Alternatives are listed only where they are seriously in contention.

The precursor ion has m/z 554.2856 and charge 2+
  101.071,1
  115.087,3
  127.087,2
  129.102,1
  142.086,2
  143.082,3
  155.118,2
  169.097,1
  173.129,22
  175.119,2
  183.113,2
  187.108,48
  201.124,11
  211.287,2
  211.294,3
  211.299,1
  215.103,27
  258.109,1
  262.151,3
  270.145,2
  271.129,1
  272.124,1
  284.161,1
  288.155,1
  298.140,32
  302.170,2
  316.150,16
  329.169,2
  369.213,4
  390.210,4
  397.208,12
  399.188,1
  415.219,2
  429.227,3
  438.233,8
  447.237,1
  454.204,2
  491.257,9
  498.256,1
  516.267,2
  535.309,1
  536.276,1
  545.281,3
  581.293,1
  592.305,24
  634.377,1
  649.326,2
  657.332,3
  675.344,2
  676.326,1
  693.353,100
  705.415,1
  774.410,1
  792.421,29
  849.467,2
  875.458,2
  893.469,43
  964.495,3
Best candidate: DVTVTTTQSR, probability 99%
Modified residues: none | Calculated monoisotopic mass: 1106.5568 Da | Error: -0.1 ppm | Bond coverage: 8 of 9 | Protein: Nucleosome assembly protein 1-like 3 (NAP1L3, Q99457) | Neutral mass: 1106.557 Da | Order not fixed by the main ion series: D1-V2
Explained peaks: {"175.119": "y1", "262.151": "y2", "390.210": "y3", "491.257": "y4", "592.305": "y5", "693.353": "y6", "792.421": "y7", "893.469": "y8", "447.237": "y8++", "215.103": "b2", "316.150": "b3", "415.219": "b4", "516.267": "b5", "675.344": "y6-H2O", "676.326": "y6-NH3", "774.410": "y7-H2O", "875.458": "y8-H2O", "438.233": "y8-H2O++", "298.140": "b3-H2O", "397.208": "b4-H2O", "498.256": "b5-H2O", "187.108": "a2", "288.155": "a3", "545.281": "parent-H2O++", "173.129": "internal VT-CO", "183.113": "internal VT-H2O", "201.124": "internal VT", "284.161": "internal TVT-H2O", "302.170": "internal TVT", "101.071": "imm. Q"}

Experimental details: The analysed material came from Homo sapiens. Sample details: strain: U2OS; material: cells; method: Q Exactive HF; fraction: F1. Digestion: trypsin. Fragmentation method: HCD.